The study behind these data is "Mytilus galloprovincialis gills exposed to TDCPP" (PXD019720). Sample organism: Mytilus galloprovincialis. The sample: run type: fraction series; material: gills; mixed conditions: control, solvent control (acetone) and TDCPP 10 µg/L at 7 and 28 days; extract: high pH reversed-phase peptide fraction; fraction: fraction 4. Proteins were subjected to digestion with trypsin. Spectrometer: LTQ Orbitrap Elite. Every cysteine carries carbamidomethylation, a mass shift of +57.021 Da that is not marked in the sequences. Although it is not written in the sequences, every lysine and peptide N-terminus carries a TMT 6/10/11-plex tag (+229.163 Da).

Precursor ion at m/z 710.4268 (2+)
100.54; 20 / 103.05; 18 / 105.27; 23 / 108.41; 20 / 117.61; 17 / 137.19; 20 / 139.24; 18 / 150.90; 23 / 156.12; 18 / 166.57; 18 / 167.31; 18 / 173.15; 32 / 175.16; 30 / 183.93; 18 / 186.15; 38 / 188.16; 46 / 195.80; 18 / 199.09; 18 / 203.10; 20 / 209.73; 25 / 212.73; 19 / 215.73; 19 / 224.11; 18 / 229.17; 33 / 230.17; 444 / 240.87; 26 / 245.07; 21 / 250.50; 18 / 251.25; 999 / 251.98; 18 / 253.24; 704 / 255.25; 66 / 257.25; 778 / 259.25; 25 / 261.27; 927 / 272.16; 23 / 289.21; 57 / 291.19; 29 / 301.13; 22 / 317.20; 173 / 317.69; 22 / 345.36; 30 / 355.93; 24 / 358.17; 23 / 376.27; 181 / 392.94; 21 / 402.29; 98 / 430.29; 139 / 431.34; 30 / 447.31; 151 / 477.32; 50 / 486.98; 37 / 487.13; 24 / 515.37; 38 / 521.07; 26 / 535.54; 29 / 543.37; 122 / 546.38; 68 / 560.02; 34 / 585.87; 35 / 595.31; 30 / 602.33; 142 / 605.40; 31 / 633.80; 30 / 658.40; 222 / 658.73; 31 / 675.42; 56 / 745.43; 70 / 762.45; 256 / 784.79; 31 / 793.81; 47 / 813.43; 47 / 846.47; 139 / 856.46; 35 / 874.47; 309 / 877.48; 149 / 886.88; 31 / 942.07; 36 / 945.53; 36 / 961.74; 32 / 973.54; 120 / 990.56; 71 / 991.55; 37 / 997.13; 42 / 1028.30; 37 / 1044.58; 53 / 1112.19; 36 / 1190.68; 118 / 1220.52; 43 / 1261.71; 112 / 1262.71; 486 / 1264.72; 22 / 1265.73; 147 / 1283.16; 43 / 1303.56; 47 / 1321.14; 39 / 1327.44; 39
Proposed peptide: SLIDSEVAK - 0.99
Theoretical neutral mass: 1418.8386 Da
Backbone bonds with an ion: 8 of 8
Species: Mytilus galloprovincialis
Annotated peaks: y1+ (376.27) | y2+ (447.31) | y3+ (546.38) | y4+ (675.42) | y5+ (762.45) | y6+ (877.48) | y7+ (990.56) | b1+ (317.20) | b2+ (430.29) | b3+ (543.37) | b4+ (658.40) | b5+ (745.43) | b6+ (874.47) | b7+ (973.54) | b8+ (1044.58) | b6-H2O+ (856.46) | a1+ (289.21) | a2+ (402.29) | a3+ (515.37) | a6+ (846.47) | intact tag (230.17)